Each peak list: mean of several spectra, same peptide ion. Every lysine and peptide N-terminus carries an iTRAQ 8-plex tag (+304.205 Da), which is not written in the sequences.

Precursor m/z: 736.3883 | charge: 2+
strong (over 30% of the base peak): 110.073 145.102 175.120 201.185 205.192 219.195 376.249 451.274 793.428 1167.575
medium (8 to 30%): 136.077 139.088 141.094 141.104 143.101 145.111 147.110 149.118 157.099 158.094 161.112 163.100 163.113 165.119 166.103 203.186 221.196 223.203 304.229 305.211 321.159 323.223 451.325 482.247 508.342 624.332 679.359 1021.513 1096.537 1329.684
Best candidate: ATSDLNDLYR (prob. 0.90)
Mods: only the fixed ones
Chemical formula: C56[13C]7H102N17[15N]O22
Bond coverage: 4 of 9
Protein: DNA-directed RNA polymerase subunit beta' (rpoC, P0A8T7)
Residues: 261-270
Stretches of unproven order: T2-D4, L5-D7, L8-Y9
Labelled peaks: Y immonium = 136.08, y1-NH3 = 158.09, y1 = 175.12, tag ion = 305.21, y2-NH3 = 321.16, b1 = 376.25, y3 = 451.27, b4 = 679.36, y6 = 793.43, b7 = 1021.51, y9 = 1096.54

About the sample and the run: Taxon: Escherichia coli. These are HCD spectra.